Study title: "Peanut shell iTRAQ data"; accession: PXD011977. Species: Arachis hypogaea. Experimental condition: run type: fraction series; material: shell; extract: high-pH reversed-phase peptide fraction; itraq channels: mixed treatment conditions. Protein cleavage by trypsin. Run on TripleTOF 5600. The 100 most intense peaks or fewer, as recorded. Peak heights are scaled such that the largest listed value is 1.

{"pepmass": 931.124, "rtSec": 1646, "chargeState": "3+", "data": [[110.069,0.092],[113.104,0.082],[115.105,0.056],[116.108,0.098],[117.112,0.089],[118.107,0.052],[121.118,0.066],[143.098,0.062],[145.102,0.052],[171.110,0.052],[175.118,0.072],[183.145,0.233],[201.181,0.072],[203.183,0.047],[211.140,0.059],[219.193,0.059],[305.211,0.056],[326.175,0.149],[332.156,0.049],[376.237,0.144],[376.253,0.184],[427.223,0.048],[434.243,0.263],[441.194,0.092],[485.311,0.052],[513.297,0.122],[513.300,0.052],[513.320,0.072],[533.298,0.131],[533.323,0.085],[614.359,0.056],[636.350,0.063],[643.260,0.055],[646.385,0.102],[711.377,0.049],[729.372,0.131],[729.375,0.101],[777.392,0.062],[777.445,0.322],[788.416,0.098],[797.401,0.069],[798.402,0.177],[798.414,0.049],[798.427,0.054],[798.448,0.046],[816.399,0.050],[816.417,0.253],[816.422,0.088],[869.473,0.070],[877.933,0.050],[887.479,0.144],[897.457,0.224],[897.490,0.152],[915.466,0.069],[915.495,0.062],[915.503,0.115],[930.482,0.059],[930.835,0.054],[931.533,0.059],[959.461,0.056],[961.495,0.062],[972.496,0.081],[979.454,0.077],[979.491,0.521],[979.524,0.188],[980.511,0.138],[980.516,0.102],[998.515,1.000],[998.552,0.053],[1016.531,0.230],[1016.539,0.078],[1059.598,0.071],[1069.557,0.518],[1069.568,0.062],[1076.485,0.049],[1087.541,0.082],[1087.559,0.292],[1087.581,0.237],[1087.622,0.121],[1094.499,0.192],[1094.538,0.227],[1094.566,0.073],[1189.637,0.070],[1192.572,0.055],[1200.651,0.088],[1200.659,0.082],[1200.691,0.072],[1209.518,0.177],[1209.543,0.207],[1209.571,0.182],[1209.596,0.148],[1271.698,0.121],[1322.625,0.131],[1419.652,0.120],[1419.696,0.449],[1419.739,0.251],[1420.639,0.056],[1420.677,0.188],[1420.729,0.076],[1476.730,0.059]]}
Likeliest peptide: [+304.2054]-AHTDSVTAIATPIDN[+0.9840]SDMIVTASR, probability 0.99
Formula: C110[13C]7H195N32[15N]O43S | Share of listed intensity explained: 51% | Protein: Uncharacterized protein (Ahy_B05g075272, A0A444Z0X7) | Protein's organism: Arachis hypogaea
Explained peaks: 175.118 = y1, 434.243 = y4, 533.298 = y5, 646.385 = y6, 979.491 = y9, 1094.499 = y10, 1209.543 = y11, 1322.625 = y12, 1419.696 = y13, 376.253 = b1, 513.300 = b2, 614.359 = b3, 729.375 = b4, 816.417 = b5, 915.495 = b6, 1016.531 = b7, 1087.559 = b8, 1200.651 = b9, 1271.698 = b10, 636.350 = b10^2, 961.495 = y9-H2O, 1076.485 = y10-H2O, 711.377 = b4-H2O, 798.402 = b5-H2O, 897.457 = b6-H2O, 998.515 = b7-H2O, 1069.557 = b8-H2O, 485.311 = a2, 788.416 = a5, 427.223 = internal TPID, 643.260 = internal PIDN[+0.9840]SD, 110.069 = H immonium, 305.211 = whole tag, 113.104 = reporter ion, 115.105 = reporter ion, 116.108 = reporter ion, 117.112 = reporter ion, 118.107 = reporter ion, 121.118 = reporter ion